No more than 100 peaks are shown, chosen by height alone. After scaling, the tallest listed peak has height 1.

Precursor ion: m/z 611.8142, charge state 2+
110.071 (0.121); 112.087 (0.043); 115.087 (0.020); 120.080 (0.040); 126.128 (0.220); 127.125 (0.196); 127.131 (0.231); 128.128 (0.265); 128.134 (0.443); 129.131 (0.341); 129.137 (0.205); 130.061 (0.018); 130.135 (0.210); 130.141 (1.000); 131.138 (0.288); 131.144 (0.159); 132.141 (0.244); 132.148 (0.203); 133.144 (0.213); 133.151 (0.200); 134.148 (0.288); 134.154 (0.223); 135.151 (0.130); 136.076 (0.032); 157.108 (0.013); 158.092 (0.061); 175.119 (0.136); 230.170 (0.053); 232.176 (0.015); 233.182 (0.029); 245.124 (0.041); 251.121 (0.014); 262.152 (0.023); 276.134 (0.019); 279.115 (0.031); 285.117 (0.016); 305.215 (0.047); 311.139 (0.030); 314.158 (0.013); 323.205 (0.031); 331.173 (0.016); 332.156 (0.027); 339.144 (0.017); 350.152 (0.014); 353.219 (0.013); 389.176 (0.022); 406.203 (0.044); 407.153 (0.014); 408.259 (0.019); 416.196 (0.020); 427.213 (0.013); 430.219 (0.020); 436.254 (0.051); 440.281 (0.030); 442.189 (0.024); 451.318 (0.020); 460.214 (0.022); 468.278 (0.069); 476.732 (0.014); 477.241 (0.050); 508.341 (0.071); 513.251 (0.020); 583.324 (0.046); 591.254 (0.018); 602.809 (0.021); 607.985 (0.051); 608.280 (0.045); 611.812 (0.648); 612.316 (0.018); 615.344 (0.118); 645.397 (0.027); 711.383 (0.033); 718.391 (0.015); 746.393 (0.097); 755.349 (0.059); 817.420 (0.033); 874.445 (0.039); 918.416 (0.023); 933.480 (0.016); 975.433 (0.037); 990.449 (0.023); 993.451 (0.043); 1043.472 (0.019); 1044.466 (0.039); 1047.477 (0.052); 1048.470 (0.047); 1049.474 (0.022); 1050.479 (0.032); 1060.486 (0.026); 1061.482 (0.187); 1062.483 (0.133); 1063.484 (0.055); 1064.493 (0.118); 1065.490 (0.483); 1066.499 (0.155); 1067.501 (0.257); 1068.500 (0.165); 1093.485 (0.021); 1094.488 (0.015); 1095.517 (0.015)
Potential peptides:
1) [+304.2071]-YFMAGSSR [confident]
Molecular formula: C48[13C]7H84N12[15N]2O15S
Theoretical neutral mass: 1221.6137 Da
Precursor error: +0.1 ppm
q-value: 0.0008
Protein match: Endoplasmin (HSP90B1, P14625)
Residues: 539-546
Organism: Homo sapiens
Observed mass: 1221.614 Da
Assigned peaks: {"112.09": "imm. R-17", "120.08": "imm. F", "126.13": "reporter ion", "127.13": "reporter ion", "127.13": "reporter ion", "128.13": "reporter ion", "128.13": "reporter ion", "129.13": "reporter ion", "129.14": "reporter ion", "130.14": "reporter ion", "130.14": "reporter ion", "131.14": "reporter ion", "131.14": "reporter ion", "132.14": "reporter ion", "132.15": "reporter ion", "133.14": "reporter ion", "133.15": "reporter ion", "134.15": "reporter ion", "134.15": "reporter ion", "135.15": "reporter ion", "136.08": "imm. Y", "157.11": "y1-18", "158.09": "y1-17", "175.12": "y1", "245.12": "y2-17", "262.15": "y2", "305.22": "cleaved tag", "331.17": "y3-18", "332.16": "y3-17", "350.15": "FMA internal", "389.18": "y4-17", "406.20": "y4", "440.28": "a1", "460.21": "y5-17", "468.28": "b1", "477.24": "y5", "591.25": "y6-17", "602.81": "prec-18^2", "608.28": "y6", "611.81": "prec^2", "612.32": "prec^2+i", "615.34": "b2", "718.39": "a3", "746.39": "b3", "755.35": "y7", "817.42": "b4", "874.45": "b5"}

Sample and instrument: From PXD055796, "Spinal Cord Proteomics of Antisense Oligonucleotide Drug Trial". This one is from Homo sapiens. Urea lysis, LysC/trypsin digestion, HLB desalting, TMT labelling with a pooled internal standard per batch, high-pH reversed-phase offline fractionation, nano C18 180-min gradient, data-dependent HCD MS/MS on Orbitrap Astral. Conditions of this sample: run type: fraction series; material: spinal cord tissue; extract: high-pH reversed-phase peptide fraction; fraction: 05. The enzyme used for digestion was trypsin. The mass spectrometer used was Orbitrap Astral, with HCD as the fragmentation method.